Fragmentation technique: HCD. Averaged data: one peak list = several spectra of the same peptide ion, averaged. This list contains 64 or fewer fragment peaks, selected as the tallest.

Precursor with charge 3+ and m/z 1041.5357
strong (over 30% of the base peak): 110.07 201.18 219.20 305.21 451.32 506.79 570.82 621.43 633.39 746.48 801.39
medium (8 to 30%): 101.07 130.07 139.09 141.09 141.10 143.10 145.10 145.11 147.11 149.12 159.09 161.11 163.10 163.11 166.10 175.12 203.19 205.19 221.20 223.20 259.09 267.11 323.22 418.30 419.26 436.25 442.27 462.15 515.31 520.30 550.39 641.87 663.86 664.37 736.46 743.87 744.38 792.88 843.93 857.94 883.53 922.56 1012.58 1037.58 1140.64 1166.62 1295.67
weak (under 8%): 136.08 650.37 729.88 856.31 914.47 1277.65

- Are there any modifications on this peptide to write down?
  Yes. Mods: an iTRAQ 8-plex tag on the N-terminus, carbamidomethylation on C9, deamidation on N15 and an iTRAQ 8-plex tag on K21.

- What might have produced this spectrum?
  [iTRAQ8plex]-NTLLHEQWC[Carbamidomethyl]DLLEEN[Deamidated]SVDAVK[iTRAQ8plex]
Est. probability: 99%

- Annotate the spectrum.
  101.07: imm. Q; 110.07: imm. H; 159.09: imm. W; 259.09: int EE; 267.11: int HE; 305.21: intact tag; 419.26: b1; 442.27: b5^2; 451.32: y1; 462.15: int WC[Carbamidomethyl]D; 506.79: b6^2; 520.30: b2; 550.39: y2; 570.82: b7^2; 621.43: y3; 633.39: b3; 663.86: b8^2; 664.37: b8^2+i; 736.46: y4; 743.87: b9^2; 744.38: b9^2+i; 746.48: b4; 792.88: b10-NH3^2; 801.39: b10^2; 857.94: b11^2; 883.53: b5; 914.47: b12^2; 922.56: y6; 1012.58: b6; 1037.58: y7; 1140.64: b7; 1166.62: y8; 1277.65: y9-H2O; 1295.67: y9

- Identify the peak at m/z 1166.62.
  The peak at m/z 1166.62 is y8: the last 8 residues (ENSVDAVK), charge 1+.

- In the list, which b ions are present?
  b1, b2, b3, b4, b5, b6, b7, b8, b9, b10, b11 and b12.

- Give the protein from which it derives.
  DNA-directed RNA polymerase subunit beta' (rpoC, P0A8T7), residues 861 to 881.